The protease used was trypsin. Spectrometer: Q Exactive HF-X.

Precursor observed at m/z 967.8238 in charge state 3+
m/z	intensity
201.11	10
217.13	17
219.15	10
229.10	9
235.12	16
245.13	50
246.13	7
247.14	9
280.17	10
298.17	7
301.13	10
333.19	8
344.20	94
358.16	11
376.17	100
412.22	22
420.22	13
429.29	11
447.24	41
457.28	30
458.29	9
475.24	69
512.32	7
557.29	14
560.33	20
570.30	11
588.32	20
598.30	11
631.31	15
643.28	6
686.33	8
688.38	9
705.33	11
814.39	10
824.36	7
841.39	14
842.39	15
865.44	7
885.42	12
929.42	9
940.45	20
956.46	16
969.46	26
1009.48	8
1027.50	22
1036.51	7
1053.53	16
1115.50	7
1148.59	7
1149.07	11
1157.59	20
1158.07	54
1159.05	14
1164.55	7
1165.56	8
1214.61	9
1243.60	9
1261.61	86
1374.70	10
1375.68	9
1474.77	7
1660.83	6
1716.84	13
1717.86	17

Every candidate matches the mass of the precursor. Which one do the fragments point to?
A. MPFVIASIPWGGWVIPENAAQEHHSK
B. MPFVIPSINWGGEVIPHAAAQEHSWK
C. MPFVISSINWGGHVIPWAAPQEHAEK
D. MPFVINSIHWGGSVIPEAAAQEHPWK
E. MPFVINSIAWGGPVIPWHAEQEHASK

B, that is, MPFVIPSINWGGEVIPHAAAQEHSWK. The b and y ions that match come to 5 for A, 18 for B, 5 for C, 6 for D and 5 for E.

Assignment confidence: very strong
Assigned peaks: b3+ 376.17, internal-PFV 344.20, y11+ 1261.61, b4+ 475.24, internal-PF 245.13, a4+ 447.24, internal-PFVI 457.28, y9+ 1027.50, internal-PSIN 412.22, y21++ 1157.59, a5+ 560.33, b5+ 588.32, y8+ 956.46, internal-PH 235.12, y11++ 631.31, y4+ 557.29, y3+ 420.22, y16+ 1716.84, y7+ 885.42, internal-PSINW 598.30, y21-NH3++ 1149.07, b5-H2O+ 570.30, b3-H2O+ 358.16, internal-NW 301.13, y6+ 814.39, y12+ 1374.70, b2+ 229.10, y11-H2O+ 1243.60, y9-H2O+ 1009.48, y5+ 686.33, y10+ iso1 1165.56, y2+ 333.19, y10+ 1164.55